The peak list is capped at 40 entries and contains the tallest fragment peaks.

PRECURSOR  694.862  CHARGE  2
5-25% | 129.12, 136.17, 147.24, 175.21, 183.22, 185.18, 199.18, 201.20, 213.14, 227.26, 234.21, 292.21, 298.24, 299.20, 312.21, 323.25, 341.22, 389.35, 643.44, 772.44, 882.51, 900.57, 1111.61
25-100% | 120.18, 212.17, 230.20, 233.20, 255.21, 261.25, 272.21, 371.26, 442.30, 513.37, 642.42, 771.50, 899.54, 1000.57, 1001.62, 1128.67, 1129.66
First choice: FLQTQEEAAVPR (prob. 0.99)
Molecular formula: C61H97N17O20; Theoretical neutral mass: 1387.7096 Da; Matched intensity: 68%; Bonds covered: 10 of 11; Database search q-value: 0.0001; Measured neutral mass: 1387.709 Da; Order not fixed by the main ion series: F1-L2
Annotated peaks: 175.21: y1 | 272.21: y2 | 371.26: y3 | 442.30: y4 | 513.37: y5 | 642.42: y6 | 771.50: y7 | 899.54: y8 | 1000.57: y9 | 1128.67: y10 | 261.25: b2 | 389.35: b3 | 255.21: y2-NH3 | 882.51: y8-NH3 | 1111.61: y10-NH3 | 233.20: a2 | 643.44: y6 isotope | 772.44: y7 isotope | 900.57: y8 isotope | 1001.62: y9 isotope | 1129.66: y10 isotope

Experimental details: The sample originates from Apis mellifera. Recorded for this sample: material: hemocytes; extract: cell-surface tryptic shaving peptides. Protease for the digest: trypsin. For these measurements the instrument was Orbitrap Exploris 240 and fragmentation was done by HCD. Fragment m/z values are accurate only to about 0.5.